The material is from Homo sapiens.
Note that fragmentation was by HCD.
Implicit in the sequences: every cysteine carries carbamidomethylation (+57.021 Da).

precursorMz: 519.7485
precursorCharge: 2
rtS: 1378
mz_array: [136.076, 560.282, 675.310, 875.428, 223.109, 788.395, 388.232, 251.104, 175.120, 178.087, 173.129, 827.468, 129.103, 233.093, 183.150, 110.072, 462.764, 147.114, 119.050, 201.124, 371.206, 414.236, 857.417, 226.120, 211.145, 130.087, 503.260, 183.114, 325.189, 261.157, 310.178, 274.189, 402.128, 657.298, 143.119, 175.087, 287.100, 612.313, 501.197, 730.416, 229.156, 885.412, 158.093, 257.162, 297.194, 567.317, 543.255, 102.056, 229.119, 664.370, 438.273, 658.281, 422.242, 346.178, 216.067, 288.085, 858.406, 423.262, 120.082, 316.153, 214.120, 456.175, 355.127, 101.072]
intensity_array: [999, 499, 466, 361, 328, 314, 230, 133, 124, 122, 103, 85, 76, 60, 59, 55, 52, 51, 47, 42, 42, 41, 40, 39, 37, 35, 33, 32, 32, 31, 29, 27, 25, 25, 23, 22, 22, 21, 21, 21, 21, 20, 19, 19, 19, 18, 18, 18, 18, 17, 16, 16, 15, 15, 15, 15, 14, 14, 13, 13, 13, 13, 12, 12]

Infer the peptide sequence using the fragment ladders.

Precursor record: m/z 519.7485 | charge 2+ | neutral mass 1037.482 Da.

y series, reading in from the C-terminus, initial value water plus a proton (19.018):
y1 175.120: +156.102 = R
y2 274.189: +99.069 = V
y3 388.232: +114.043 = N
y4 503.260: +115.028 = D
y5 560.282: +57.022 = G
y6 675.310: +115.028 = D
y7 788.395: +113.085 = L/I
y8 875.428: +87.033 = S
Final y -> MH+: 163.06 = Y

matched_peptide = YSLDGDNVR; calculated_mass = 1037.478 Da. These steps cannot tell L from I.

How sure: 0.99
Ion assignments: 136.076 [imm. Y], 158.093 [y1-NH3], 173.129 [internal SL-CO], 175.120 [y1], 183.114 [internal SL-H2O], 201.124 [internal SL], 214.120 [internal NV], 223.109 [a2], 229.119 [internal LD], 233.093 [b2-H2O], 251.104 [b2], 257.162 [y2-NH3], 274.189 [y2], 287.100 [internal GDN], 288.085 [internal DGD], 316.153 [internal SLD], 346.178 [b3-H2O], 371.206 [y3-NH3], 388.232 [y3], 402.128 [internal DGDN], 503.260 [y4], 543.255 [y5-NH3], 560.282 [y5], 657.298 [y6-H2O], 658.281 [y6-NH3], 675.310 [y6], 788.395 [y7], 857.417 [y8-H2O], 858.406 [y8-NH3], 875.428 [y8]